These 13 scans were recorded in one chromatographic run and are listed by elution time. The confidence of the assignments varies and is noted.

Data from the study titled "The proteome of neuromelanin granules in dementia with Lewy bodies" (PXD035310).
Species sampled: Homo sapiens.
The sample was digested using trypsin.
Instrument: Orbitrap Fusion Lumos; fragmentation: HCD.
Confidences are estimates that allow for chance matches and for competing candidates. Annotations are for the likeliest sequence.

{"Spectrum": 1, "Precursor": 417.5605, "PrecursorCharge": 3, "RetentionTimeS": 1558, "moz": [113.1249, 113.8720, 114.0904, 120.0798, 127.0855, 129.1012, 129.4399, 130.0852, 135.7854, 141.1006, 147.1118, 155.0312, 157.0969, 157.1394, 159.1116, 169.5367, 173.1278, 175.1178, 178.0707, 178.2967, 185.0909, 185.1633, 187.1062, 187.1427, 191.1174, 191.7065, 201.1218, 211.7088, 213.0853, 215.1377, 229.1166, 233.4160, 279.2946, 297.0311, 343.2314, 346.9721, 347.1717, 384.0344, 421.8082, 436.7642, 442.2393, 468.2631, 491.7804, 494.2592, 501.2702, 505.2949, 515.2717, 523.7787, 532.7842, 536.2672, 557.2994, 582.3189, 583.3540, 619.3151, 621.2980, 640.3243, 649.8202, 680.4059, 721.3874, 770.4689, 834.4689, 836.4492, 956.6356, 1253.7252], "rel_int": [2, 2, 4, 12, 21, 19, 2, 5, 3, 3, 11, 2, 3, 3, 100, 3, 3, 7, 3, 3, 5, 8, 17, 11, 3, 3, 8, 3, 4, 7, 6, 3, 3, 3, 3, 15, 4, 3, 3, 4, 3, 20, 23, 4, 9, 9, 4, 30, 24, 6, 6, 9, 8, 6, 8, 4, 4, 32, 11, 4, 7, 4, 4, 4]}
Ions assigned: y1-H2O+ at 129.10 | y1-NH3+ at 130.09 | y1+ at 147.11 | a2+ at 159.11 | b2+ at 187.11 | TL-CO internal at 187.14 | VE-CO internal at 201.12 | TL internal at 215.14 | VE internal at 229.12 | y3-CH4SO+ at 343.23 | y7++ at 468.26 | y8-H2O++ at 523.78 | y8++ at 532.78 | y4+ at 536.27 | y9++ at 582.32 | y5+ at 721.39 | y6-CH4SO+ at 770.47 | y6+ at 834.47
Possible sequences:
#1 SVETLK[Carbamidomethyl]EM[Oxidation]IK (leaning)

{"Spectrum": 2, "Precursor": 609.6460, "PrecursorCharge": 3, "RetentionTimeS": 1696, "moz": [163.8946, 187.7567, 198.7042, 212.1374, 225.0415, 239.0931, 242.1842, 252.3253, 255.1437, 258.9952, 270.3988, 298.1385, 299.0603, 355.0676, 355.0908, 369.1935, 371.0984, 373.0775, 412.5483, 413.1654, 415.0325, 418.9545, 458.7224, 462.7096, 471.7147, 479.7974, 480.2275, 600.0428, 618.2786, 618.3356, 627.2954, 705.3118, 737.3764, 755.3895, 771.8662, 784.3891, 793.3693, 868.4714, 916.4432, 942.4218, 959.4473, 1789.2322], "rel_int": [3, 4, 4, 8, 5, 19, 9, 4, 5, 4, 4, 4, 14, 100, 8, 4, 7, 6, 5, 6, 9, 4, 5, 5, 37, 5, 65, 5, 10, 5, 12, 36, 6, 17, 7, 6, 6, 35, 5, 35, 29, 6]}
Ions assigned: b2+ at 242.18 | PEA internal at 298.14 | b7-H2O++ at 369.19 | PEAD internal at 413.17 | y8-NH3++ at 471.71 | y8++ at 480.23 | PEADTL internal at 627.30 | b7-H2O+ at 737.38 | b7+ at 755.39 | y14++ at 793.37 | b8+ at 868.47 | y8-NH3+ at 942.42 | y8+ at 959.45
Possible sequences:
#1 LKPEADTLPRSGEQ[Deamidated]ER (tentative)

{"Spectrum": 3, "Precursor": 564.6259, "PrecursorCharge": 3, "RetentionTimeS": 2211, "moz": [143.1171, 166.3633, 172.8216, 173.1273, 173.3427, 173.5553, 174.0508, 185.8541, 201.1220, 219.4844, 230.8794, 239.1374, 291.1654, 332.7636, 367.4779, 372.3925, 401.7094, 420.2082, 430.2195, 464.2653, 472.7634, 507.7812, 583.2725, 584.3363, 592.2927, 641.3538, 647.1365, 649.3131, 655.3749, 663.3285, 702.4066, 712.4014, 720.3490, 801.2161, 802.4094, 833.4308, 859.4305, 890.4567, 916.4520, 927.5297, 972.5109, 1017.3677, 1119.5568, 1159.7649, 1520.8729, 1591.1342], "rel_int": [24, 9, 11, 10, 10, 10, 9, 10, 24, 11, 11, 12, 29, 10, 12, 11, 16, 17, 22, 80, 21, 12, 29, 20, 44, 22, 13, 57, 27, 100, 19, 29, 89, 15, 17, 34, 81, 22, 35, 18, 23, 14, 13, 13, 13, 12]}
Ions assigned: y2+ at 291.17 | b8++ at 401.71 | b9++ at 430.22 | b6+ at 584.34 | y5+ at 592.29 | y6+ at 649.31 | b7+ at 655.37 | y7+ at 720.35 | b8+ at 802.41 | y8+ at 833.43 | b9+ at 859.43 | y9+ at 890.46 | b10+ at 972.51
Possible sequences:
#1 KADIGVAM[Oxidation]GIAGSDVSK[Carbamidomethyl] (doubtful)
#2 KADIGVAM[Oxidation]GIAGSD[Carbamidomethyl]VSK (doubtful)

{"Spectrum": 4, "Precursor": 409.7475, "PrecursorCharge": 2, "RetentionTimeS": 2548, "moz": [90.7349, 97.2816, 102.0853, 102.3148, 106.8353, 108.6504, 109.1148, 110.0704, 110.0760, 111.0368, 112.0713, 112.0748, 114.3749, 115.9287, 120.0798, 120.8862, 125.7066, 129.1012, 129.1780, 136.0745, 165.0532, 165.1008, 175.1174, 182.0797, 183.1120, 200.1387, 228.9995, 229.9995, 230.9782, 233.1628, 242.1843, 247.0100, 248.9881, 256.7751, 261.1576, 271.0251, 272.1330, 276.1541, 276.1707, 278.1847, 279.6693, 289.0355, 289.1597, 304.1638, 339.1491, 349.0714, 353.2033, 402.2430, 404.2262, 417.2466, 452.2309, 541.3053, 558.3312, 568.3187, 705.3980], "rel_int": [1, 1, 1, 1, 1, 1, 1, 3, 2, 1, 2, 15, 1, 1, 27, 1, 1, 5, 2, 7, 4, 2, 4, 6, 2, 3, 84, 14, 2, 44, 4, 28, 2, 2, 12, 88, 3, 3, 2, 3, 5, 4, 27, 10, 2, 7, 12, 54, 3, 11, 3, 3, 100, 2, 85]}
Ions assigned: imm(F) at 120.08 | y1+ at 175.12 | a2+ at 233.16 | b2+ at 261.16 | y3-NH3+ at 272.13 | FK[Formyl]-CO internal at 276.17 | y5++ at 279.67 | y3+ at 289.16 | FK[Formyl] internal at 304.16 | y6++ at 353.20 | y4+ at 402.24 | b3+ at 417.25 | y5-NH3+ at 541.31 | y5+ at 558.33 | y6+ at 705.40
Possible sequences:
#1 IFK[Formyl]LGGR (fairly confident)

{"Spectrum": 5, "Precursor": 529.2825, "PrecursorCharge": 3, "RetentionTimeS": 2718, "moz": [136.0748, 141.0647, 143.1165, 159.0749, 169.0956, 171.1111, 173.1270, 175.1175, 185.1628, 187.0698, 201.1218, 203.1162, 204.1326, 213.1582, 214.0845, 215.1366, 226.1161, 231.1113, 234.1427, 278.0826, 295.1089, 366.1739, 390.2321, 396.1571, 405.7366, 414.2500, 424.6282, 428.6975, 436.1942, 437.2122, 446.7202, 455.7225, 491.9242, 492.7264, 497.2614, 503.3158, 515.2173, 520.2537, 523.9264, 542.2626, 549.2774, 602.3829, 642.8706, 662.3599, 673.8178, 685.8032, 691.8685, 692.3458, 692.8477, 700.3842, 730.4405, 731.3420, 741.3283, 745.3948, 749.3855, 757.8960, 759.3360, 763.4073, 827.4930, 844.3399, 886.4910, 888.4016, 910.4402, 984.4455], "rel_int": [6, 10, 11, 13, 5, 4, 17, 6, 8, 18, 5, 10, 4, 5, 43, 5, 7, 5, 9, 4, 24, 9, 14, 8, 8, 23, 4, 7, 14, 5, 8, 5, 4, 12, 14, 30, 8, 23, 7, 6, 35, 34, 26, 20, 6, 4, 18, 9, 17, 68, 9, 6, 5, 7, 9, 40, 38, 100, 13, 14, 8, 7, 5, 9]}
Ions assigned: a2+ at 159.07 | VI-CO internal at 185.16 | b2+ at 187.07 | VI internal at 213.16 | PQ internal at 226.12 | y2+ at 234.14 | y3+ at 390.23 | y7-NH3++ at 405.74 | y7++ at 414.25 | b8++ at 428.70 | b9++ at 492.73 | y4+ at 503.32 | b5+ at 515.22 | b10++ at 542.26 | y5+ at 602.38 | y11++ at 642.87 | y12-NH3++ at 691.87 | y12++ at 700.38 | y6+ at 730.44 | a7+ at 731.34 | b7-H2O+ at 741.33 | y13-NH3++ at 749.39 | y13++ at 757.90 | b7+ at 759.34 | y7+ at 827.49 | b9+ at 984.45
Possible sequences:
#1 ADDGRPFPQVIK[Formyl]SK (leaning)
#2 ADDGRPFPQVIKSK[Formyl] (doubtful)

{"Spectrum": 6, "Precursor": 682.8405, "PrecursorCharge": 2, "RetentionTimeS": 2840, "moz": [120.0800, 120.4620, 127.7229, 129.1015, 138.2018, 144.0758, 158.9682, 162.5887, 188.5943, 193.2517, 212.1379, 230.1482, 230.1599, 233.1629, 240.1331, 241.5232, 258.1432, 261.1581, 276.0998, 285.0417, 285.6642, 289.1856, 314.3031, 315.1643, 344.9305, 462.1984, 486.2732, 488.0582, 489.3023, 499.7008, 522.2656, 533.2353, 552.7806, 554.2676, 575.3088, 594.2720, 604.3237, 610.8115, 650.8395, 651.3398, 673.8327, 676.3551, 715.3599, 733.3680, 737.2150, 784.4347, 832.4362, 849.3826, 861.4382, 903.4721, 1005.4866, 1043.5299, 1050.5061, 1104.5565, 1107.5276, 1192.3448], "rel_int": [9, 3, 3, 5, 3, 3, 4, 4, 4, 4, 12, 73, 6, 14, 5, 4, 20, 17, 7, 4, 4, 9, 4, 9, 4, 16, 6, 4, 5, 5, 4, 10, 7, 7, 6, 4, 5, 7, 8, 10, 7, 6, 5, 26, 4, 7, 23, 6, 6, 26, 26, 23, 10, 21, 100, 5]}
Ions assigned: y1-H2O+ at 129.10 | a2+ at 230.15 | b2-H2O+ at 240.13 | b2+ at 258.14 | GM[Oxidation]A internal at 276.10 | y3+ at 289.19 | b3+ at 315.16 | b4+ at 462.20 | y5+ at 489.30 | y11-CH4SO++ at 522.27 | b5+ at 533.24 | y11++ at 554.27 | y6+ at 604.32 | y12++ at 610.81 | precursor-CH4SO++ at 650.84 | precursor-CH4SO++ M+1 at 651.34 | precursor-H2O++ at 673.83 | y7-H2O+ at 715.36 | y7+ at 733.37 | y8+ at 832.44 | y9+ at 903.47 | y11-CH4SO+ at 1043.53 | y10+ at 1050.51 | y11+ at 1107.53
Possible sequences:
#1 [Carbamidomethyl]-SLGM[Oxidation]AVEDTVAAK (leaning)

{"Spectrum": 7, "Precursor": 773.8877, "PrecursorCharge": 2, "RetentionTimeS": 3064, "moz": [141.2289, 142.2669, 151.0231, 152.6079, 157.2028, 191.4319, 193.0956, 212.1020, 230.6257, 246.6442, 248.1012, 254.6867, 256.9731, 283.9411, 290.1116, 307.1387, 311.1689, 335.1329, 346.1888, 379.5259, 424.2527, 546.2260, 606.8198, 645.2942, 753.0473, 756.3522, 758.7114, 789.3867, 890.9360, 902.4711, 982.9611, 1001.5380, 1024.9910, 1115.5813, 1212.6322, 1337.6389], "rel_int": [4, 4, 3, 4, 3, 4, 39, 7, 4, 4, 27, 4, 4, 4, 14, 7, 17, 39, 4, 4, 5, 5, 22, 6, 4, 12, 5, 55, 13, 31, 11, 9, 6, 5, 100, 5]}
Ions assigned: a1+ at 193.10 | NP internal at 212.10 | a2+ at 307.14 | PNV internal at 311.17 | b2+ at 335.13 | PNVL internal at 424.25 | b4+ at 546.23 | y11++ at 606.82 | b5+ at 645.29 | y7+ at 789.39 | y8+ at 902.47 | y9+ at 1001.54 | y10+ at 1115.58 | y11+ at 1212.63
Possible sequences:
#1 [Carbamidomethyl]-YNPNVLPVQC[Carbamidomethyl]TGK (tentative)

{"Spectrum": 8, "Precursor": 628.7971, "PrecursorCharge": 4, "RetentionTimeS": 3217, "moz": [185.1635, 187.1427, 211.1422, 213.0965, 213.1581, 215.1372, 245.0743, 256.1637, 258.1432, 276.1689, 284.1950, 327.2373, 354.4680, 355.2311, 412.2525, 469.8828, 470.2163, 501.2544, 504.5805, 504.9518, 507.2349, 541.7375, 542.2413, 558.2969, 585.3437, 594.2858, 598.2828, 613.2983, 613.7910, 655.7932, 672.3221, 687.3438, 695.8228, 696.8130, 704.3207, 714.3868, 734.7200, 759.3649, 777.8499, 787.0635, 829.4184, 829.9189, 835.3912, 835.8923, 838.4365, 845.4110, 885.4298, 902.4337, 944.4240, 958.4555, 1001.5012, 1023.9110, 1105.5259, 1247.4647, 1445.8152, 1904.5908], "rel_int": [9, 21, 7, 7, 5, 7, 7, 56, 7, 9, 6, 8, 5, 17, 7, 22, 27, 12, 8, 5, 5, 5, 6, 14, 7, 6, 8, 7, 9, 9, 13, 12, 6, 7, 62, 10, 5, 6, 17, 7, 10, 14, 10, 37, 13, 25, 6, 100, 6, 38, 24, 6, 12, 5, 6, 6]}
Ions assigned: y12+++ at 469.88 | y12+++ M+1 at 470.22 | y9++ at 541.74 | y4-NH3+ at 542.24 | b5+ at 585.34 | y10++ at 598.28 | y11++ at 655.79 | y12-CH4SO++ at 672.32 | y12++ at 704.32 | b6+ at 714.39 | b13++ at 759.36 | y13++ at 777.85 | b7+ at 829.42 | b8+ at 958.46 | b9+ at 1105.53
Possible sequences:
#1 LRFPAEDEFPDLSAHNNH[Carbamidomethyl]M[Oxidation]AK (doubtful)
#2 LRFPAEDEFPDLSAH[Carbamidomethyl]NNHM[Oxidation]AK (doubtful)

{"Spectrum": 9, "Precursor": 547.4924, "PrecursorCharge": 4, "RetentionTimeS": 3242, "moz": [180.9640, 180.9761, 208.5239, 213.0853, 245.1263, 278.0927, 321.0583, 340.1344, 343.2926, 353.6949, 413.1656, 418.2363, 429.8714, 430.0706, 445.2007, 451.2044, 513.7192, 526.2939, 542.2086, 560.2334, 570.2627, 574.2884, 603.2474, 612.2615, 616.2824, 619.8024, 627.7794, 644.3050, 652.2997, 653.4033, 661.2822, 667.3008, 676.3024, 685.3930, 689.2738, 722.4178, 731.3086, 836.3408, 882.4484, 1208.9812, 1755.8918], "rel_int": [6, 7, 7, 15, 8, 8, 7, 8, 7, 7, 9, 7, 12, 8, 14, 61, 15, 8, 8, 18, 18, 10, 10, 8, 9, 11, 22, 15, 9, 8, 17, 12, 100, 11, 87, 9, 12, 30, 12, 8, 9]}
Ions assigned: PD internal at 213.09 | b2+ at 245.13 | PAED internal at 413.17 | b4+ at 445.20 | y12+++ at 451.20 | y9++ at 513.72 | PAEDE internal at 542.21 | b5+ at 560.23 | y10++ at 570.26 | y5+ at 616.28 | y11++ at 627.78 | y12-CH4SO++ at 644.31 | a6+ at 661.28 | y12-H2O++ at 667.30 | y12++ at 676.30 | b6+ at 689.27 | y6+ at 731.31 | b7+ at 836.34
Possible sequences:
#1 FPAEDEFPDLSAHN[Deamidated]NHM[Oxidation]AK (fairly confident)
#2 FPAEDEFPDLSAHNN[Deamidated]HM[Oxidation]AK (doubtful)

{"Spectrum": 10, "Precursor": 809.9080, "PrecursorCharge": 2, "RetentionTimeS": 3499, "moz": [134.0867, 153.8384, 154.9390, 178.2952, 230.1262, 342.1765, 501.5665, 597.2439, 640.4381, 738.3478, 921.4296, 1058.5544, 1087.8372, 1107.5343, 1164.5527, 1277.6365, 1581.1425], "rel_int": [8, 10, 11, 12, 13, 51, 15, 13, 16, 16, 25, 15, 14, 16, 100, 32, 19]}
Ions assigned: b3+ at 342.18 | y8+ at 921.43 | y10+ at 1107.53 | y11+ at 1164.55 | y12+ at 1277.64
Possible sequences:
#1 VNQIGSVTEAIQ[Deamidated]AC[Carbamidomethyl]K (leaning)

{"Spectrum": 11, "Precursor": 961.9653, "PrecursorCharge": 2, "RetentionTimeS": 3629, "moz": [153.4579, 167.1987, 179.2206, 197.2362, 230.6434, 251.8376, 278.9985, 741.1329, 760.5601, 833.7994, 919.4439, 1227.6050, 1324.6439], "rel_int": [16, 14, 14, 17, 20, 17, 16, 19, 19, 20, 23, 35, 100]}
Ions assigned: y8+ at 919.44 | y11+ at 1227.61 | y12+ at 1324.64
Possible sequences:
#1 QGQDVAPPPNPGDQIFN[Deamidated]K (tentative)
#2 QGQDVAPPPNPGDQ[Deamidated]IFNK (doubtful)

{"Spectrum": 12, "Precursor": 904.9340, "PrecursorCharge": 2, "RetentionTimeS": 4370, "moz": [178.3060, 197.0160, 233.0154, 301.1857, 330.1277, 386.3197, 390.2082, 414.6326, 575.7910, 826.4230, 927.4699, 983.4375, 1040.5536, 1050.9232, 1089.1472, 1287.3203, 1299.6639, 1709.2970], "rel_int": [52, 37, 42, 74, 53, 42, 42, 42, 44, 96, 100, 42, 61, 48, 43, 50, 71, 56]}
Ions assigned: y2+ at 301.19 | b3+ at 330.13 | y7+ at 826.42 | y8+ at 927.47 | b8+ at 983.44 | y9+ at 1040.55
Possible sequences:
#1 AEEYEFLTPVEEAPK[Carbamidomethyl] (doubtful)

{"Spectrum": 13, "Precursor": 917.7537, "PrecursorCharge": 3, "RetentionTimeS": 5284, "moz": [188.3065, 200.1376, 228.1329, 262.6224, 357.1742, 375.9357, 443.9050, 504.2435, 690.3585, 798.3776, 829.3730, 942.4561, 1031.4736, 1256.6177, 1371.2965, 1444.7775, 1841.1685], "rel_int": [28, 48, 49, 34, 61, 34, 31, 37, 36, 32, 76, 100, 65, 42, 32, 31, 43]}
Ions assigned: a2+ at 200.14 | b2+ at 228.13 | b3+ at 357.17 | b4+ at 504.24 | y7+ at 829.37 | y8+ at 942.46 | b9+ at 1031.47 | y11+ at 1256.62
Possible sequences:
#1 [Carbamidomethyl]-AVEFQEAQAYADDNSLLFM[Oxidation]ETSAK (tentative)